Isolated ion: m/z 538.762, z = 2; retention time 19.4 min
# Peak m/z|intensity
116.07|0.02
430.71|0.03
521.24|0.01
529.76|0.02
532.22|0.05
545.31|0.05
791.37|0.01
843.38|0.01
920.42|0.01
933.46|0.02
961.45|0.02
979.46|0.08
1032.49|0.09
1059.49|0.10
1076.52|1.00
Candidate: REMDTARTP (confidence 90%)
Formula: C42H73N15O16S
Calculated monoisotopic mass: 1075.5080 Da
Intensity explained: 82%
Backbone bonds with an ion: 5 of 8
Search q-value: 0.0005
Species: Homo sapiens
Explained peaks:
y(1)+	116.07
b(7)++	430.71
prec-H2O++	529.76
b(4)+	532.22
y(5)+	545.31
y(7)+	791.37
b(7)-NH3+	843.38
y(8)+	920.42
a(8)+	933.46
b(8)+	961.45
prec+	1076.52

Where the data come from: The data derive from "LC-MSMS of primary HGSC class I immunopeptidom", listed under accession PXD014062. The sample originates from Homo sapiens. Conditions of this sample: material: ovarian tumor tissue; clinical group: high-grade serous ovarian carcinoma; extract: MHC class I immunoprecipitated peptides (W6/32). No protease digestion was performed before the peptides were measured. Tandem mass spectra were obtained on Q Exactive HF.